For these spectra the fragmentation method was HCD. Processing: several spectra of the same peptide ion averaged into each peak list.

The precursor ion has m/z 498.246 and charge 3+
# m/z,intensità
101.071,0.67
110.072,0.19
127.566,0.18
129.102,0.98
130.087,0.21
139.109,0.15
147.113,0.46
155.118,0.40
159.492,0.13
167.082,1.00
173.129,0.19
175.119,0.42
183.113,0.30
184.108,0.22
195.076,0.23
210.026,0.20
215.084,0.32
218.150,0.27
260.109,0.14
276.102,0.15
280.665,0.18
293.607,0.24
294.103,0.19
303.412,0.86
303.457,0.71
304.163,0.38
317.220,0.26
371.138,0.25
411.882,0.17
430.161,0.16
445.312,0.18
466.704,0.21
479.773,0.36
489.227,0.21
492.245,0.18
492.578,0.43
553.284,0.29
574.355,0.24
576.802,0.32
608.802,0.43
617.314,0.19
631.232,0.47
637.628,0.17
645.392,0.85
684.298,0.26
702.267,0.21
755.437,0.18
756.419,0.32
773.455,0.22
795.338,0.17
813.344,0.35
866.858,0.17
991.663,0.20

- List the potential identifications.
  QMQM(+15.99)NAQAEKVAK
Match probability: 0.98

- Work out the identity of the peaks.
  101.071 (a1+); 129.102 (y1-H2O+); 130.087 (y1-NH3+); 147.113 (y1+); 218.150 (y2+); 260.109 (b2+); 276.102 (int. QM(+15.99)); 317.220 (y3+); 371.138 (b3-NH3+); 411.882 (y11+++); 445.312 (y4+); 479.773 (y9++); 492.245 (parent-H2O+++); 492.578 (parent-NH3+++); 553.284 (y10++); 574.355 (y5+); 608.802 (y11-NH3++); 617.314 (y11++); 631.232 (b5-H2O+); 645.392 (y6+); 702.267 (b6-H2O+); 755.437 (y7-H2O+); 756.419 (y7-NH3+); 773.455 (y7+)